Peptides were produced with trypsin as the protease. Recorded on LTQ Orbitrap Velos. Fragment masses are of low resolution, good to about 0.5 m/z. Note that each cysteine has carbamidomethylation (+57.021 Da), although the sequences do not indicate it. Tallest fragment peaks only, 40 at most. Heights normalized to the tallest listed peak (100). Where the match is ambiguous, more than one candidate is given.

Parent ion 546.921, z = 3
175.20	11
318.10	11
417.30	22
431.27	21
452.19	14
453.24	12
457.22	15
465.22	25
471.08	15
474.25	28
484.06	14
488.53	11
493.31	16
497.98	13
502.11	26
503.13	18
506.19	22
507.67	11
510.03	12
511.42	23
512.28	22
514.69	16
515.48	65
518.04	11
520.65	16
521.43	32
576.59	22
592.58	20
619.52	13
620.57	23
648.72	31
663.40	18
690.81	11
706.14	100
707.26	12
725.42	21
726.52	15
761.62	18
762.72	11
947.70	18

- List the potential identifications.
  {"EVDGSKYWEQNQR": 0.98}

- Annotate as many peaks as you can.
  175.20,y(1)
417.30,y(3)
474.25,b(8)-H2O^2
576.59,y(8)^2
648.72,y(10)^2
706.14,y(11)^2

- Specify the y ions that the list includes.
  y1, y3, y8, y10 and y11.

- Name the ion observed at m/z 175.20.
  The ion y(1) accounts for m/z 175.20: the last residue (R), charge 1+.

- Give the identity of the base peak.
  For m/z 706.14, the assignment is y(11)^2: the last 11 residues (DGSKYWEQNQR), charge 2+.

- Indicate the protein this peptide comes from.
  Ovostatin (P20740), residues 1177 to 1189 (not unique: other genes encoding it, 1).